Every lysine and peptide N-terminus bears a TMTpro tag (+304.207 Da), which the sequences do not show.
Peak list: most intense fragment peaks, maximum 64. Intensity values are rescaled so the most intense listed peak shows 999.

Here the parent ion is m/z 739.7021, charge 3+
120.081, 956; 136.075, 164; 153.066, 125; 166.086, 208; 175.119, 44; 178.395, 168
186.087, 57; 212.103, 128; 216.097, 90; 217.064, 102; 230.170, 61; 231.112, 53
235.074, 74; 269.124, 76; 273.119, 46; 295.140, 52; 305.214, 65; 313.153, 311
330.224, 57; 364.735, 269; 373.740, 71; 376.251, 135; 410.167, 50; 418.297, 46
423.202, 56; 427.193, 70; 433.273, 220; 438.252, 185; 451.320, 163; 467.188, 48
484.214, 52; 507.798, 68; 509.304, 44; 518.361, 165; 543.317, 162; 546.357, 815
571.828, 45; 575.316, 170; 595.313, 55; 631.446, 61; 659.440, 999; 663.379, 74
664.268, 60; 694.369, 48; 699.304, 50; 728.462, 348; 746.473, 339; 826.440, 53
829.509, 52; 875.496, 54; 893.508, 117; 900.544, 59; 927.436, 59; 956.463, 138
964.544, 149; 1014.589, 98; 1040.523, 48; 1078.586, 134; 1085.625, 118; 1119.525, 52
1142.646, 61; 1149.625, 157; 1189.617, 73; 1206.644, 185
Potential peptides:
- AGLLSM[Oxidation]ANAGPNTNGSQFF (prob. 99%)
Elemental formula: C90[13C]7H150N24[15N]2O31S
Calculated mass: 2216.0857 Da
Precursor error: -0.5 ppm
Explained intensity: 72%
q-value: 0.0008
From protein: Peptidyl-prolyl cis-trans isomerase C, mitochondrial (CPR3, P25719)
Location: 113-131
Identified fragments:
120.081, 956 "imm. F"; 136.075, 164 "?"; 153.066, 125 "?"; 166.086, 208 "y1"; 175.119, 44 "?"; 178.395, 168 "?"
186.087, 57 "AN internal"; 212.103, 128 "PN internal"; 216.097, 90 "NT internal"; 217.064, 102 "SM[Oxidation]-H2O internal"; 230.170, 61 "?"; 231.112, 53 "?"
235.074, 74 "SM[Oxidation] internal"; 269.124, 76 "GPN internal"; 273.119, 46 "TNG internal"; 295.140, 52 "?"; 305.214, 65 "tag ion"; 313.153, 311 "y2"
330.224, 57 "?"; 364.735, 269 "?"; 373.740, 71 "?"; 376.251, 135 "b1"; 410.167, 50 "?"; 418.297, 46 "?"
423.202, 56 "y3-H2O"; 427.193, 70 "PNTN internal"; 433.273, 220 "b2"; 438.252, 185 "?"; 451.320, 163 "?"; 467.188, 48 "?"
484.214, 52 "PNTNG internal"; 507.798, 68 "?"; 509.304, 44 "?"; 518.361, 165 "a3"; 543.317, 162 "?"; 546.357, 815 "b3"
571.828, 45 "?"; 575.316, 170 "?"; 595.313, 55 "?"; 631.446, 61 "a4"; 659.440, 999 "b4"; 663.379, 74 "?"
664.268, 60 "?"; 694.369, 48 "?"; 699.304, 50 "y6"; 728.462, 348 "b5-H2O"; 746.473, 339 "b5"; 826.440, 53 "?"
829.509, 52 "b6-CH4SO"; 875.496, 54 "b6-H2O"; 893.508, 117 "b6"; 900.544, 59 "b7-CH4SO"; 927.436, 59 "?"; 956.463, 138 "?"
964.544, 149 "b7"; 1014.589, 98 "b8-CH4SO"; 1040.523, 48 "?"; 1078.586, 134 "b8"; 1085.625, 118 "b9-CH4SO"; 1119.525, 52 "?"
1142.646, 61 "b10-CH4SO"; 1149.625, 157 "b9"; 1189.617, 73 "b10-NH3"; 1206.644, 185 "b10"

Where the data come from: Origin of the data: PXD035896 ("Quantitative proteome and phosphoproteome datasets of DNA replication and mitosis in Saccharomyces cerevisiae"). The sample material stems from Saccharomyces cerevisiae. The sample: strain: W303; material: cells; genotype: wild type; medium: YEPD (yeast extract, peptone, glucose); method: TMT isobaric labelling. Protein digestion was performed with trypsin. The method of fragmentation was HCD.